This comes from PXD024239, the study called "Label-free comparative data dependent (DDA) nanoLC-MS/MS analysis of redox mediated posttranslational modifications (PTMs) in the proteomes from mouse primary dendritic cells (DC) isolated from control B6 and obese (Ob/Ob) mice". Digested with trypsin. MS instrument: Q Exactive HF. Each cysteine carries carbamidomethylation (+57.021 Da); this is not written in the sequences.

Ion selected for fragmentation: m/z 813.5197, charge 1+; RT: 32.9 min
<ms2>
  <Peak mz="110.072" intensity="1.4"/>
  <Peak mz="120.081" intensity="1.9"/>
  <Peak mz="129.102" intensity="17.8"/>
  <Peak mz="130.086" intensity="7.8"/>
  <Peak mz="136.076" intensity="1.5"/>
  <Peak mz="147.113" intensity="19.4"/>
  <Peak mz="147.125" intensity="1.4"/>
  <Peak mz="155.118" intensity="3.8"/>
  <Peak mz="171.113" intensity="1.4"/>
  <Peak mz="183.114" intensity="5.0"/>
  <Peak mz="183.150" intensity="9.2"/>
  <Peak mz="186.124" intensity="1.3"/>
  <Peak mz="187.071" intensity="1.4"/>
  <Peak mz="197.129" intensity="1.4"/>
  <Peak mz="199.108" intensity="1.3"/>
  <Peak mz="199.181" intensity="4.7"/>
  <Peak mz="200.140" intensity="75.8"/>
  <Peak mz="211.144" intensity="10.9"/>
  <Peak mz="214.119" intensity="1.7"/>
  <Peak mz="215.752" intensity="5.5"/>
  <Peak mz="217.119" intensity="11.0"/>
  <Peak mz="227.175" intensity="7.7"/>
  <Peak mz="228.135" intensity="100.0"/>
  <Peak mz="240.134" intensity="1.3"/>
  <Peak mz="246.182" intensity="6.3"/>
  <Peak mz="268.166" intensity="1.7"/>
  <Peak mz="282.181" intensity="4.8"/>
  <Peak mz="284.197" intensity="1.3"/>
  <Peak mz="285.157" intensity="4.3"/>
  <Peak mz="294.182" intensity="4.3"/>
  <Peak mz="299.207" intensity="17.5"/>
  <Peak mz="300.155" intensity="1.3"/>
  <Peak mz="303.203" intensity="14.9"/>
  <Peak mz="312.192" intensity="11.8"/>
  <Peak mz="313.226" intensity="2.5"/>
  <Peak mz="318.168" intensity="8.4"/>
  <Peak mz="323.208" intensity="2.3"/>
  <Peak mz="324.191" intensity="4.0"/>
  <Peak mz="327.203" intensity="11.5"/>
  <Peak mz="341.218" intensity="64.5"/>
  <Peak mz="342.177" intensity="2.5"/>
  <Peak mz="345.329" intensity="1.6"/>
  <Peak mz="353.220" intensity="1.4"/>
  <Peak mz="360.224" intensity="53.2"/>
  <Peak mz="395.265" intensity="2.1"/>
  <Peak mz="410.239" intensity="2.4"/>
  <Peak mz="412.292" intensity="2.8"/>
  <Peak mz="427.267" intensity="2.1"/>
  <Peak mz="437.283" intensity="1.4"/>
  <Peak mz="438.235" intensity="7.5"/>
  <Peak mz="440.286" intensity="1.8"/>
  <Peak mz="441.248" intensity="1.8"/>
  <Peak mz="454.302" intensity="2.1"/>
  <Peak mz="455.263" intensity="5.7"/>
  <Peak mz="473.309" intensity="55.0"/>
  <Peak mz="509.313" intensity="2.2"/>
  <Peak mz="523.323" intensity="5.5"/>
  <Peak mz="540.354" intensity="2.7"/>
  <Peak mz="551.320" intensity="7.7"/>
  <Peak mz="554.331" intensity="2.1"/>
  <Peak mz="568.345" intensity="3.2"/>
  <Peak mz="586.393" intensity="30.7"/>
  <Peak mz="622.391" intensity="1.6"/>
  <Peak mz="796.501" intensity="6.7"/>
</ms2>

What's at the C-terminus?
K = lysine.

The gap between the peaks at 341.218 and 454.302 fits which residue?
Observed difference: 113.084. Matching residue: leucine or isoleucine (L/I). Residue mass: 113.084.

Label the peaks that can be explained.
y1 +K at 147.113 | y2 +V at 246.182 | y3 +G at 303.203 | y4 +G at 360.224 | y5 +L at 473.309 | y6 +I at 586.393 | b2 +NI at 228.135 | b3 +I at 341.218 | b4 +L at 454.302 | b6 +GG at 568.345 | y1-H2O at 129.102 | b6-NH3 at 551.320 | a2 at 200.140 | a3 at 313.226 | a6 at 540.354 | p-NH3 at 796.501 | int LG at 171.113 | int II-CO at 199.181 | int GGV at 214.119 | int II at 227.175 | int ILG at 284.197 | int LGGV at 327.203

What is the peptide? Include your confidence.
NIILGGVK, probability 99%

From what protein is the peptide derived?
Ubiquitin-like modifier-activating enzyme 1 Y (Uba1y, P31254), residues 89 to 96; it is shared, with other genes numbering 2.

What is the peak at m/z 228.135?
The m/z 228.135 peak is b2, meaning the first 2 residues (NI), charge 1+.

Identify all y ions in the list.
y1, y2, y3, y4, y5 and y6.